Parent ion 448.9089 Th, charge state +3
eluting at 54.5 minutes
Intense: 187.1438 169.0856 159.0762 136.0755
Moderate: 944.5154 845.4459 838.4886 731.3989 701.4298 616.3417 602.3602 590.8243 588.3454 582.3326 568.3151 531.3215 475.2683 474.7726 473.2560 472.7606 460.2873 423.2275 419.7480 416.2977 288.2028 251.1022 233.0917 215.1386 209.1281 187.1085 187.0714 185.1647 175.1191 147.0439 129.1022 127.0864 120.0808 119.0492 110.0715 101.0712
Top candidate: N[Deamidated]ATLVNEADKLR
Confidence in the match: 99%
PTMs: deamidation on N1
Theoretical neutral mass: 1343.7045 Da
Mass error: +0.3 ppm
Bond coverage: 9 of 11
Protein: Aminopeptidase N (ANPEP, P15144)
Protein's organism: Homo sapiens
Precursor neutral mass: 1343.705 Da
Interpreted peaks:
m/z 159.08: a2+
m/z 175.12: y1+
m/z 187.07: b2+
m/z 288.20: y2+
m/z 416.30: y3+
m/z 423.23: y7++
m/z 472.76: y8++
m/z 531.32: y4+
m/z 602.36: y5+
m/z 731.40: y6+
m/z 845.45: y7+
m/z 944.52: y8+

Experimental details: The sample was taken from Homo sapiens. Proteins were cut into peptides with trypsin. Fragmentation was done with HCD.